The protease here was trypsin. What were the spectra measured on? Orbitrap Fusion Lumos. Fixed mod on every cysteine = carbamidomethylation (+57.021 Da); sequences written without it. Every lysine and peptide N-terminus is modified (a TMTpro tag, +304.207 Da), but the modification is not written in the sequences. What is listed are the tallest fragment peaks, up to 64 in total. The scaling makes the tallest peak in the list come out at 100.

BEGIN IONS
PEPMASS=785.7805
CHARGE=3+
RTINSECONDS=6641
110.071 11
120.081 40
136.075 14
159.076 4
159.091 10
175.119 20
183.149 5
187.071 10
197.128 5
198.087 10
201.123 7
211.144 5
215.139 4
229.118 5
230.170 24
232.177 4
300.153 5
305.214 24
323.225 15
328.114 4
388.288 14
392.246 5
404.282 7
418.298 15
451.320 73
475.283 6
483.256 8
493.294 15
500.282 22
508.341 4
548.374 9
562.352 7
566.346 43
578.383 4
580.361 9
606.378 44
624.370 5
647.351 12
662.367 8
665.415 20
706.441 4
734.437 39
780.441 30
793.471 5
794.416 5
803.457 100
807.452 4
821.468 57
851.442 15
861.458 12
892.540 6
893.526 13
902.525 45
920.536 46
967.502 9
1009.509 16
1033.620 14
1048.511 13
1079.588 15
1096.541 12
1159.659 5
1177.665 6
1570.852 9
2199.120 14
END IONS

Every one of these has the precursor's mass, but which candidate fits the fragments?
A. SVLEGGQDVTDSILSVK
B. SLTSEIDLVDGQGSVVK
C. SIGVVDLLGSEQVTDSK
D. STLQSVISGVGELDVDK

Choice D, STLQSVISGVGELDVDK. Matched b and y ion counts: 2 for A, 3 for B, 3 for C and 14 for D.

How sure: firm
Assignments: 159.076 = GE-28 internal, 187.071 = GE internal, 197.128 = TL-18 internal, 201.123 = IS internal, 215.139 = TL internal, 229.118 = LD internal, 300.153 = GEL internal, 305.214 = tag ion, 392.246 = b1, 451.320 = y1, 475.283 = b2-18, 493.294 = b2, 566.346 = y2, 578.383 = a3, 606.378 = b3, 665.415 = y3, 706.441 = a4, 734.437 = b4, 780.441 = y4, 793.471 = a5, 803.457 = b5-18, 821.468 = b5, 892.540 = a6, 893.526 = y5, 902.525 = b6-18, 920.536 = b6, 1033.620 = b7, 1079.588 = y7, 1159.659 = b9-18, 1177.665 = b9